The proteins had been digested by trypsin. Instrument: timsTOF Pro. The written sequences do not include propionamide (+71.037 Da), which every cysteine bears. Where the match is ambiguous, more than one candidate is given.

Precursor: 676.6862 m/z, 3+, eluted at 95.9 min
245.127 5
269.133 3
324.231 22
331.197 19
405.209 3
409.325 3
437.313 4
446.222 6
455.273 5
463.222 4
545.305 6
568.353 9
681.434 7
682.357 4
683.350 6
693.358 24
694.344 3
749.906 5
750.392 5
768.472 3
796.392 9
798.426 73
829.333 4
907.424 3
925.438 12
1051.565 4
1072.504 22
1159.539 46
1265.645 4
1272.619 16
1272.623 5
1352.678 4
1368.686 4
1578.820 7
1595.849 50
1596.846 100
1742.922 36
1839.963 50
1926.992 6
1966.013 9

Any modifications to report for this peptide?
None.

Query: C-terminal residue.
K = lysine.

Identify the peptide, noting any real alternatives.
TSPFPILLSFENHVDSPK
Match probability: 0.99

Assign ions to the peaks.
245.127 is internal PF; 324.231 is internal PIL; 331.197 is y3; 437.313 is internal PILL; 446.222 is y4; 463.222 is y8^2; 568.353 is internal PFPIL; 681.434 is internal PFPILL; 682.357 is y6; 693.358 is y12^2; 749.906 is y13^2; 796.392 is y7; 798.426 is y14^2; 907.424 is y8-18; 925.438 is y8; 1072.504 is y9; 1159.539 is y10; 1272.623 is y11; 1368.686 is y12-17; 1578.820 is y14-17; 1595.849 is y14; 1742.922 is y15; 1839.963 is y16; 1926.992 is y17

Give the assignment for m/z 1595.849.
The peak at m/z 1595.849 is assigned to y14, which represents the last 14 residues (PILLSFENHVDSPK), charge 1+.